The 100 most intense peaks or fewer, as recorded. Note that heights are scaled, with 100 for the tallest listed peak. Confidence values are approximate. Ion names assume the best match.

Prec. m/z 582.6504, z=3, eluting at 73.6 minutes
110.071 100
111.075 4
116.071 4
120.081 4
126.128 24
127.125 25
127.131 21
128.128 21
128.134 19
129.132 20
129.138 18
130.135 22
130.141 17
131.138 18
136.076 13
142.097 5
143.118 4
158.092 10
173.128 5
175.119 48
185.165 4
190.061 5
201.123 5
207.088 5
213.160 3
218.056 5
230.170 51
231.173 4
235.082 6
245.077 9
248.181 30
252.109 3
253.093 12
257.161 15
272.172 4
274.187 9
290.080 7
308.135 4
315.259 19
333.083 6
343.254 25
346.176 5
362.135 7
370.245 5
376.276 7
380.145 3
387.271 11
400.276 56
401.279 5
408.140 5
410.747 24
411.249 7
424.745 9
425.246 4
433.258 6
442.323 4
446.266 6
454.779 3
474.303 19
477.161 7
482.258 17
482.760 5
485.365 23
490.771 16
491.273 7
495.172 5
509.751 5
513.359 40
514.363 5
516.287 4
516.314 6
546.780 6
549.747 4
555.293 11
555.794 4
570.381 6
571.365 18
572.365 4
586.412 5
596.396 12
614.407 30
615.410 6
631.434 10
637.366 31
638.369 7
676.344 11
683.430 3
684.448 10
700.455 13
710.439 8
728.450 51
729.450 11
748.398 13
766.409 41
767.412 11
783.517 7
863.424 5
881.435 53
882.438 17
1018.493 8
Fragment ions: 110.07 (Imm-H), 111.08 (Imm-H isotope), 126.13 (reporter), 127.13 (reporter), 127.13 (reporter), 128.13 (reporter), 128.13 (reporter), 129.13 (reporter), 129.14 (reporter), 130.14 (reporter), 130.14 (reporter), 131.14 (reporter), 136.08 (Imm-Y), 158.09 (y(1)-NH3), 173.13 (int(SL-CO)), 175.12 (y(1)), 185.17 (int(LV-CO)), 201.12 (int(SL)), 213.16 (int(LV)), 230.17 (tag ion), 231.17 (tag ion isotope), 245.08 (int(DE)), 252.11 (int(NH)), 253.09 (int(HD)), 257.16 (y(2)-NH3), 274.19 (y(2)), 315.26 (a(1)), 343.25 (b(1)), 362.14 (int(EYS-H2O)), 370.25 (y(3)-NH3), 380.15 (int(EYS)), 387.27 (y(3)), 400.28 (b(2)), 401.28 (b(2) isotope), 408.14 (int(DEY)), 424.75 (b(6)-NH3^2+), 425.25 (b(6)-NH3^2+ isotope), 433.26 (b(6)^2+), 474.30 (y(4)), 482.26 (b(7)-NH3^2+), 482.76 (b(7)-NH3^2+ isotope), 485.37 (a(3)), 490.77 (b(7)^2+), 491.27 (b(7)^2+ isotope), 495.17 (int(DEYS)), 509.75 (y(8)^2+), 513.36 (b(3)), 514.36 (b(3) isotope), 546.78 (b(8)-NH3^2+), 555.29 (b(8)^2+), 555.79 (b(8)^2+ isotope), 586.41 (a(4)), 596.40 (b(4)-H2O), 614.41 (b(4)), 615.41 (b(4) isotope), 637.37 (y(5)), 638.37 (y(5) isotope), 700.46 (a(5)), 710.44 (b(5)-H2O), 728.45 (b(5)), 729.45 (b(5) isotope), 748.40 (y(6)-H2O), 766.41 (y(6)), 767.41 (y(6) isotope), 863.42 (y(7)-H2O), 881.44 (y(7)), 882.44 (y(7) isotope), 1018.49 (y(8))
Peptide: [TMT6plex]-IGITNHDEYSLVR
Estimated confidence: 99%
Modifications: a TMT 6/10/11-plex tag on the N-terminus
Molecular formula: C74[13C]4H125N20[15N]O24
Calculated mass: 1744.9311 Da
Share of listed intensity explained: 83%
Taxon: Mus musculus
Residues the ladder does not order: none

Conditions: Sample species: Mus musculus. Sample details: strain: C57BL/6J background; material: hippocampus; time: postnatal day 20; extract: total proteome (phospho-enrichment flow-through), high-pH reversed-phase fraction; tmt mix: 5 control and 5 Ndr1/2 double knockout hippocampi; fraction: high-pH fraction 4. enzyme=trypsin. Which instrument and fragmentation? Orbitrap Eclipse and HCD.